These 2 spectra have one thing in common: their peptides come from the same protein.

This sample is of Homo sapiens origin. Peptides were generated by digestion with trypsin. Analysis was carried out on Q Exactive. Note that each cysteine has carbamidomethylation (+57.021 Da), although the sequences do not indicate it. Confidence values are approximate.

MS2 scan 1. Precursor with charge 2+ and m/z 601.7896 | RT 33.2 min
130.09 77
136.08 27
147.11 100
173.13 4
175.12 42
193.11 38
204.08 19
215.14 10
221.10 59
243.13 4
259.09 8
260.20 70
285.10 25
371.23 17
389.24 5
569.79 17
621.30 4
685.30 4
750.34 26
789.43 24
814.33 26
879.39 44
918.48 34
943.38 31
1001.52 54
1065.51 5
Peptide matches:
* HM(ox)EASLQ(deam)ELK [98%]
Peak identities:
130.09 77 y1-NH3
136.08 27 none
147.11 100 y1
173.13 4 none
175.12 42 none
193.11 38 none
204.08 19 none
215.14 10 int LQ(deam)-CO
221.10 59 b2-CH4SO
243.13 4 int LQ(deam)
259.09 8 int Q(deam)E
260.20 70 y2
285.10 25 b2
371.23 17 y3-H2O
389.24 5 y3
569.79 17 parent-CH4SO^2+
621.30 4 b6-CH4SO
685.30 4 b6
750.34 26 b7-CH4SO
789.43 24 y7
814.33 26 b7
879.39 44 b8-CH4SO
918.48 34 y8
943.38 31 b8
1001.52 54 y9-CH4SO
1065.51 5 y9

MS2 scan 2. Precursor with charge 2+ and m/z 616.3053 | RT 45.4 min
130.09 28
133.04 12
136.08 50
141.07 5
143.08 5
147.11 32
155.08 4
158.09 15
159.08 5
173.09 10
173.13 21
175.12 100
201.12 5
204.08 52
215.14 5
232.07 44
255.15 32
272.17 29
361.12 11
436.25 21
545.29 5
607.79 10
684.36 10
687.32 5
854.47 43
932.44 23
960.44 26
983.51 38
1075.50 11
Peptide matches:
* CAQ(deam)GLRCLPR [99%]
Peak identities:
130.09 28 none
133.04 12 a1
136.08 50 none
141.07 5 none
143.08 5 none
147.11 32 none
155.08 4 none
158.09 15 y1-NH3
159.08 5 none
173.09 10 none
173.13 21 none
175.12 100 y1
201.12 5 none
204.08 52 a2
215.14 5 none
232.07 44 b2
255.15 32 y2-NH3
272.17 29 y2
361.12 11 b3
436.25 21 y7^2+
545.29 5 y4
607.79 10 parent-NH3^2+
684.36 10 y5-NH3
687.32 5 b6
854.47 43 y7-NH3
932.44 23 a8
960.44 26 b8
983.51 38 y8-NH3
1075.50 11 none

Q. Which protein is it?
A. Insulin-like growth factor-binding protein 5 (IGFBP5, P24593).

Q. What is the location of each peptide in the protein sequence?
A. CAQGLRCLPR (74-83), HMEASLQELK (195-204).

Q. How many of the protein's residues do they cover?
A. Together they cover 20 out of 272 residues (7%).